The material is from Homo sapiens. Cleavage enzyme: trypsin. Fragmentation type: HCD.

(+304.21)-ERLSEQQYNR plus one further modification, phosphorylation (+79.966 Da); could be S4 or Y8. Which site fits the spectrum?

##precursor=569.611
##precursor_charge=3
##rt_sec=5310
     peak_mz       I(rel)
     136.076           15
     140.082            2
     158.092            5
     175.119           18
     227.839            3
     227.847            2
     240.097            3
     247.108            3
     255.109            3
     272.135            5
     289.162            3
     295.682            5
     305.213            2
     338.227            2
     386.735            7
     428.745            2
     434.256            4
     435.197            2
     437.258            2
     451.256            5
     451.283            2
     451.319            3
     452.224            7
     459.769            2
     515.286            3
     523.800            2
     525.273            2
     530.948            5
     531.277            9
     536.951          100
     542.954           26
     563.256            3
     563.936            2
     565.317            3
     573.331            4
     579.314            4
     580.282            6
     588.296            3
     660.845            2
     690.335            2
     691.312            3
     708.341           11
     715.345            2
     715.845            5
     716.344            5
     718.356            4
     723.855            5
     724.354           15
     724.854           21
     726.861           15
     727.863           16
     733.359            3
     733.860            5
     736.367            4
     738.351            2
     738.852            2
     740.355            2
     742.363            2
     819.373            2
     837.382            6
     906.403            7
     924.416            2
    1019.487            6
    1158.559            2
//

Agreement with y3 at 452.224, y4 at 580.282 and y5 at 708.341 is found for S4 but not for Y8. S4 bears the modification, and the peptide is (+304.21)-ERLS(+79.97)EQQYNR.

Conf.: 99%
Explained peaks:
  136.076 imm Y
  158.092 y1-NH3
  175.119 y1
  272.135 y2-NH3
  289.162 y2
  295.682 b2 2+
  305.213 intact tag
  386.735 b4-H3PO4 2+
  434.256 b1
  435.197 y3-NH3
  451.256 b5-H3PO4 2+
  452.224 y3
  515.286 b6-H3PO4 2+
  536.951 precursor-H3PO4 3+
  563.256 y4-NH3
  563.936 precursor-NH3 3+
  573.331 b2-NH3
  579.314 b7-H3PO4 2+
  580.282 y4
  588.296 y9-H3PO4 2+
  660.845 b8-H3PO4 2+
  691.312 y5-NH3
  708.341 y5
  819.373 y6-H2O
  837.382 y6
  906.403 y7-H3PO4
  1019.487 y8-H3PO4